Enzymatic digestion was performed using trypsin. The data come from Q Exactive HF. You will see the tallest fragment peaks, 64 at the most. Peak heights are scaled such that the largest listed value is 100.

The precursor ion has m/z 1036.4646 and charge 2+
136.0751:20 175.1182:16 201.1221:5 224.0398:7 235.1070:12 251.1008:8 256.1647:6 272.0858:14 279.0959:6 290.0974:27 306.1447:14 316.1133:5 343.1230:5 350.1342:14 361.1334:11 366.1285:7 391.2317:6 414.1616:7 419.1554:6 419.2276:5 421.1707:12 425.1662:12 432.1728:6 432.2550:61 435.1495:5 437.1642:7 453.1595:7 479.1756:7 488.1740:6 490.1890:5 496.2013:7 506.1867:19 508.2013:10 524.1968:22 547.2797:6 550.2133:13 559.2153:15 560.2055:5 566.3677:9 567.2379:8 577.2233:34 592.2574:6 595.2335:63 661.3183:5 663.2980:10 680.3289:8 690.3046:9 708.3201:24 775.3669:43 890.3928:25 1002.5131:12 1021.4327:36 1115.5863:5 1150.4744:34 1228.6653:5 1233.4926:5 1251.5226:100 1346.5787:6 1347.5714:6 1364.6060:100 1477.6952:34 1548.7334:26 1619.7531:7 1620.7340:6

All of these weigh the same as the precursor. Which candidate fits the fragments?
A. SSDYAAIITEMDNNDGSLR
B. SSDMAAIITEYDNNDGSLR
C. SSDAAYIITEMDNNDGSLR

Option A. b and y ions matched: 18 for A, 7 for B and 16 for C.

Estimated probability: 99%
Peak assignments: 175.1182 = y1 | 432.2550 = y4 | 547.2797 = y5 | 661.3183 = y6 | 775.3669 = y7 | 890.3928 = y8 | 1021.4327 = y9 | 1150.4744 = y10 | 1251.5226 = y11 | 1364.6060 = y12 | 1477.6952 = y13 | 1548.7334 = y14 | 1619.7531 = y15 | 290.0974 = b3 | 453.1595 = b4 | 524.1968 = b5 | 595.2335 = b6 | 708.3201 = b7 | 1347.5714 = y12-NH3 | 272.0858 = b3-H2O | 435.1495 = b4-H2O | 506.1867 = b5-H2O | 577.2233 = b6-H2O | 690.3046 = b7-H2O | 425.1662 = a4 | 496.2013 = a5 | 567.2379 = a6 | 201.1221 = int. SL | 235.1070 = int. YA | 251.1008 = int. DY-CO | 256.1647 = int. AAI | 279.0959 = int. DY | 306.1447 = int. YAA | 350.1342 = int. DYA | 366.1285 = int. SDY | 419.2276 = int. YAAI | 421.1707 = int. DYAA | 437.1642 = int. SDYA | 136.0751 = immonium Y